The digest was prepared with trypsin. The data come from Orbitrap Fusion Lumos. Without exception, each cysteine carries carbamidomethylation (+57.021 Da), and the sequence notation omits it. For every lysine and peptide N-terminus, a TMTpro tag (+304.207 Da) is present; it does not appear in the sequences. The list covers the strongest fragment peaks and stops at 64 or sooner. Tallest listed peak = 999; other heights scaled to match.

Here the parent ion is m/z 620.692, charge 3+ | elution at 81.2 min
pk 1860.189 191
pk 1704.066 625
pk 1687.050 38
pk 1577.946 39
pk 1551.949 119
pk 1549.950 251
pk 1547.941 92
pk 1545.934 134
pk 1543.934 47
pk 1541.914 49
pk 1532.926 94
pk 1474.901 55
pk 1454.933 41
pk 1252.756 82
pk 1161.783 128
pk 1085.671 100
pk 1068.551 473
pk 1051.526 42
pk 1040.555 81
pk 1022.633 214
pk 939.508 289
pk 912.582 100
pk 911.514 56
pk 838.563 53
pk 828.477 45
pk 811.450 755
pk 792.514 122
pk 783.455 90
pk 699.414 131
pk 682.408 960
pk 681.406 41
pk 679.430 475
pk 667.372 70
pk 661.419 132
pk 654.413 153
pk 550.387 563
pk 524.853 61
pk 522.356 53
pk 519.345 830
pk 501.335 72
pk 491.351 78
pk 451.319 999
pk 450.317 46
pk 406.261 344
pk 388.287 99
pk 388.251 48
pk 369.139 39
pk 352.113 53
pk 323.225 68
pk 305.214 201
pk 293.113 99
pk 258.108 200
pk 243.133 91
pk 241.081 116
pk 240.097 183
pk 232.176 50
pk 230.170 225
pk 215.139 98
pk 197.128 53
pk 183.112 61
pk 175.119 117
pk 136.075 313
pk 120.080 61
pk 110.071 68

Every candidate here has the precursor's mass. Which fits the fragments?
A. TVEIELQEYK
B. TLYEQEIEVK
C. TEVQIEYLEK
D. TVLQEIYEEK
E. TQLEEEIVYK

Best fit: B
Matched b and y ions per candidate: 2 for A, 10 for B, 2 for C, 2 for D and 2 for E.

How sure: 99%
Assignments: 451.319 y1 | 550.387 y2 | 679.430 y3 | 792.514 y4 | 406.261 b1 | 519.345 b2 | 682.408 b3 | 811.450 b4 | 939.508 b5 | 1068.551 b6 | 661.419 y3-H2O | 388.251 y4-NH3 2+ | 501.335 b2-H2O | 1051.526 b6-NH3 | 491.351 a2 | 654.413 a3 | 783.455 a4 | 911.514 a5 | 1040.555 a6 | 215.139 internal EI-CO | 240.097 internal EQ-H2O | 243.133 internal EI | 258.108 internal EQ | 293.113 internal YE | 136.075 imm. Y | 305.214 tag ion